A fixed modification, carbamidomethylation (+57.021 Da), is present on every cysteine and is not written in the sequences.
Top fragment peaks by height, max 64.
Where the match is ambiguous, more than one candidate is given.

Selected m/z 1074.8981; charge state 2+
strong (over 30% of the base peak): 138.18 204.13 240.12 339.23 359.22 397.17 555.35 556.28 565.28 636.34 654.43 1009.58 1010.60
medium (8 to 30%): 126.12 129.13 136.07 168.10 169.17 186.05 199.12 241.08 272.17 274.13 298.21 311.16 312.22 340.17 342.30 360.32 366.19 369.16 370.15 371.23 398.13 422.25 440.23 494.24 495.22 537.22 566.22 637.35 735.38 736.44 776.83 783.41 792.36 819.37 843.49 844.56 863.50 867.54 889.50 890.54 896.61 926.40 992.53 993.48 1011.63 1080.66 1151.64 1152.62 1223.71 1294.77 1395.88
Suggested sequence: no peptide assigned
Precursor neutral mass: 2147.782 Da

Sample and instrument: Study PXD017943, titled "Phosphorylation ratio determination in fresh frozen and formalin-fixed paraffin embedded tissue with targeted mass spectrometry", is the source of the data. Source species: Homo sapiens. Conditions of this sample: material: fresh frozen brain tissue; clinical group: normal brain. Instrument for these spectra: Orbitrap Fusion Lumos. Fragment masses are of low resolution, good to about 0.5 m/z.